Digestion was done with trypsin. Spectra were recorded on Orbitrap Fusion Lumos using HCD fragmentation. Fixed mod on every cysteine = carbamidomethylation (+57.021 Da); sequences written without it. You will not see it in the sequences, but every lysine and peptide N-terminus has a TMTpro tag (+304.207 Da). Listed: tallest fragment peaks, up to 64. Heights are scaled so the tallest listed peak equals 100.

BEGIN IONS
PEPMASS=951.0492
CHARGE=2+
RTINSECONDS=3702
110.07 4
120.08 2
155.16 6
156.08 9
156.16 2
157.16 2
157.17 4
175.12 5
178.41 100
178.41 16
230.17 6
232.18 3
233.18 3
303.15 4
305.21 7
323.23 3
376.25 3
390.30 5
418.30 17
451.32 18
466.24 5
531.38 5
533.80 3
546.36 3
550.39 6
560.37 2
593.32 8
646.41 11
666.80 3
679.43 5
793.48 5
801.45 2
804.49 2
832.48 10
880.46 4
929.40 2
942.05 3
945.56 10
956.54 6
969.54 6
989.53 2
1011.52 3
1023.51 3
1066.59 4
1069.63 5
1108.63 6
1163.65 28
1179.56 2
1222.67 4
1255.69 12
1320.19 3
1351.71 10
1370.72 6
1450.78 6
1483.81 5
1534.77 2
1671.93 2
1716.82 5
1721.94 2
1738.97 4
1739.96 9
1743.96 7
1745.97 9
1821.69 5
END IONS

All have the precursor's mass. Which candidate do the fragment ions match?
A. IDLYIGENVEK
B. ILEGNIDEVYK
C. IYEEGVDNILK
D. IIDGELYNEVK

Which one? D, IIDGELYNEVK. Counting the matched b and y ions gives 10 for A, 6 for B, 4 for C and 18 for D.

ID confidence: almost certain
Annotation:
- y1, 451.32
- b1, 418.30
- y8, 1255.69
- b3, 646.41
- b6, 945.56
- b9, 1351.71
- b5, 832.48
- intact tag, 305.21
- b10, 1450.78
- y9, 1370.72
- y2, 550.39
- b7, 1108.63
- y5, 956.54
- y4, 793.48
- y10, 1483.81
- y3, 679.43
- a1, 390.30
- y6, 1069.63
- b2, 531.38
- b8, 1222.67
- prec-H2O²⁺, 942.05
- a5, 804.49